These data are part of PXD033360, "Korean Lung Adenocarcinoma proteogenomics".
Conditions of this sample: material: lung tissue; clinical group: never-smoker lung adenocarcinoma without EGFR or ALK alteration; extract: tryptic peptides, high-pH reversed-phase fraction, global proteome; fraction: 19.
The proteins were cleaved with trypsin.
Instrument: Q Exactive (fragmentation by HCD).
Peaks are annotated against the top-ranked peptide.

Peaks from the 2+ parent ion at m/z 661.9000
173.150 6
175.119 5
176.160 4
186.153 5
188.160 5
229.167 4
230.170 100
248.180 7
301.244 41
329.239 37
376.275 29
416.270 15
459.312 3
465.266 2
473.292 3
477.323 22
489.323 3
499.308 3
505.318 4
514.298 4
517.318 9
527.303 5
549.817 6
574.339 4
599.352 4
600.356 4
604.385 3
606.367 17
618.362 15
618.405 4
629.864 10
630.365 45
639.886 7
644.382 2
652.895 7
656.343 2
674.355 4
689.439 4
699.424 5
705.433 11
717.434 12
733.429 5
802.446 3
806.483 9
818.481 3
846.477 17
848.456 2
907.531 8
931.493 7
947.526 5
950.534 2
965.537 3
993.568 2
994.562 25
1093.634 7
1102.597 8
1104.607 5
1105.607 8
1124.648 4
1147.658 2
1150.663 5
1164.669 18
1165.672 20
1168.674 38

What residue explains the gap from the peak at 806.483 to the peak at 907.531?
Observed 101.048, residue mass 101.048, matched to threonine (T).

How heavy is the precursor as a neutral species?
Result 1321.785 Da; calc: (m/z − 1.00728) × 2.

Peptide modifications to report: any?
Yes, list a TMT 6/10/11-plex tag on the N-terminus and a TMT 6/10/11-plex tag on K8.

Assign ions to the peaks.
y1 +K[TMT6plex] 376.275
y2 +T 477.323
y3 +E 606.367
y4 +V 705.433
y5 +T 806.483
y6 +T 907.531
y7 +S 994.562
b1 +[TMT6plex]-V 329.239
b2 +S 416.270
b3 +T 517.318
b4 +T 618.362
b5 +V 717.434
b6 +E 846.477
b7 +T 947.526
y2-H2O 459.312
b3-H2O 499.308
b4-H2O 600.356
b5-H2O 699.424
a1 301.244
a3 489.323
a5 689.439
a6 818.481
prec-H2O²⁺ 652.895
whole tag 230.170

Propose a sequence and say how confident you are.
{"[TMT6plex]-VSTTVETK[TMT6plex]": "99%"}

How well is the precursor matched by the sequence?
Against the calculated m/z of 661.9002, the error is -0.3 ppm.

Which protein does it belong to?
Rab GDP dissociation inhibitor beta (GDI2, P50395), residues 353 to 360.